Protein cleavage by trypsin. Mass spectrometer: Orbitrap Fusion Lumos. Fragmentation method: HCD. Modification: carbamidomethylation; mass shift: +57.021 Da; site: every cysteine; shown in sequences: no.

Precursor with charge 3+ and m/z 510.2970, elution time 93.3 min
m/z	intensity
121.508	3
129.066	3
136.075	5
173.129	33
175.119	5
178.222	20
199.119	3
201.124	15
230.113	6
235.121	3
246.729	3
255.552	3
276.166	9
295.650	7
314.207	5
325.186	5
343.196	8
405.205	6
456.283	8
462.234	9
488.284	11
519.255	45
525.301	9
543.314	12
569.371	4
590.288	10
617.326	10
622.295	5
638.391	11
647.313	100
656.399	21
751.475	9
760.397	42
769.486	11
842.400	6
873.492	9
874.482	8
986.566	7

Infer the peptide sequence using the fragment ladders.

The neutral mass is 1527.869 Da for the 3+ precursor at m/z 510.2970.

The y-ion series, read from the C-terminus, with a start of 19.018 (water plus a proton):
y1 175.119: +156.101 = R
y2 276.166: +101.047 = T
y3 405.205: +129.039 = E
y4 462.234: +57.029 = G
y5 519.255: +57.021 = G
y6 590.288: +71.033 = A
y7 647.313: +57.025 = G
y8 760.397: +113.084 = L/I
y9 873.492: +113.095 = L/I
y10 986.566: +113.074 = L/I
Final y -> MH+: 542.31 = an unresolved gap

With a proton (1.007) as the starting point, the b ladder from the N-terminus reads:
b2 201.124: +200.117 = a gap (could be L/I + S, or T + V, in either order)
b3 314.207: +113.083 = L/I
b5 543.314: +229.107 = a gap (could be Q + T, in either order)
b6 656.399: +113.085 = L/I
b7 769.486: +113.087 = L/I

What the steps support is [200.117 Da]L[229.107 Da]LLLGAGGETR; they leave the rest open. Each L may be isoleucine.

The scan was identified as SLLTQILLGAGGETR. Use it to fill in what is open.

The gap of 200.117 is SL, calculated 200.116.
The gap of 229.107 is TQ, calculated 229.106.
Its calculated mass is 1527.862 Da, and the precursor gives 1527.869.

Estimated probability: 99%
Matched peaks: 647.313: y7 | 519.255: y5 | 760.397: y8 | 173.129: a2 | 656.399: b6 | 201.124: b2 | 543.314: b5 | 638.391: b6-H2O | 769.486: b7 | 590.288: y6 | 751.475: b7-H2O | 462.234: y4 | 276.166: y2 | 873.492: y9 | 525.301: b5-H2O | 456.283: int. LLTQ | 343.196: int. LTQ | 986.566: y10 | 295.650: y6^2 | 405.205: y3 | 230.113: int. TQ | 175.119: y1 | 314.207: b3 | 325.186: int. LTQ-H2O | 129.066: int. GA